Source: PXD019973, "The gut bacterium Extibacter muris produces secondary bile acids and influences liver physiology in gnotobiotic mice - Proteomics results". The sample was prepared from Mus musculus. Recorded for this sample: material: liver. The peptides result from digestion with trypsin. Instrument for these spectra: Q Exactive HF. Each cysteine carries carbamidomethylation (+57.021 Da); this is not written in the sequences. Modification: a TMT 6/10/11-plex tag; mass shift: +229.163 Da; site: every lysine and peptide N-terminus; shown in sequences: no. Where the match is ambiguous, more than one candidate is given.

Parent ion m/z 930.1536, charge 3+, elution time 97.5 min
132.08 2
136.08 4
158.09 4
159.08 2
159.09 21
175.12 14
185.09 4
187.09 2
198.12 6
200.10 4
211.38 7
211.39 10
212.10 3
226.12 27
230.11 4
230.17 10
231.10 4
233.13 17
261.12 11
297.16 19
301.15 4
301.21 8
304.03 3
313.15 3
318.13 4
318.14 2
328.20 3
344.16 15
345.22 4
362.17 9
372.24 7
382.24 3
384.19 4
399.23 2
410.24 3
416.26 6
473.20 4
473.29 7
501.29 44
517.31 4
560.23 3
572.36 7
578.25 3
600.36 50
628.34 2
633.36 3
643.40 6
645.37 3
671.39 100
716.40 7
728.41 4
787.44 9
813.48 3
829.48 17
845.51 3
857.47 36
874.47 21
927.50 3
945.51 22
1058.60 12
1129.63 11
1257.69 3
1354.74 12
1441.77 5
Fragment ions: 175.12 y1, 345.22 y3, 416.26 y4, 517.31 y5, 645.37 y6, 716.40 y7, 787.44 y8, 874.47 y9, 945.51 y10, 1058.60 y11, 1129.63 y12, 1257.69 y13, 1354.74 y14, 1441.77 y15, 301.21 b1, 372.24 b2, 501.29 b3, 600.36 b4, 671.39 b5, 857.47 b6, 158.09 y1-NH3, 328.20 y3-NH3, 399.23 y4-NH3, 628.34 y6-NH3, 927.50 y10-H2O, 473.29 a3, 572.36 a4, 643.40 a5, 829.48 a6, 159.08 internal AS, 185.09 internal SP, 198.12 internal PQ-CO, 200.10 internal QA, 212.10 internal QT-H2O, 226.12 internal PQ, 230.11 internal QT, 231.10 internal TE, 233.13 internal PY-CO, 261.12 internal PY, 297.16 internal PQA, 301.15 internal AQT, 313.15 internal SPQ, 318.13 internal TES, 344.16 internal PYT-H2O, 362.17 internal PYT, 384.19 internal SPQA, 410.24 internal PQAL, 578.25 internal PYTES, 136.08 imm. Y, 159.09 imm. W, 230.17 tag ion
First choice: AAEVAWPYTESPQALASAAQTAGLR, confident, 99%
Modified residues: only the fixed ones
Molecular formula: C121[13C]4H195N32[15N]O39
Intensity explained: 92%
Bonds covered: 20 of 24
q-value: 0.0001
Protein's organism: Mus musculus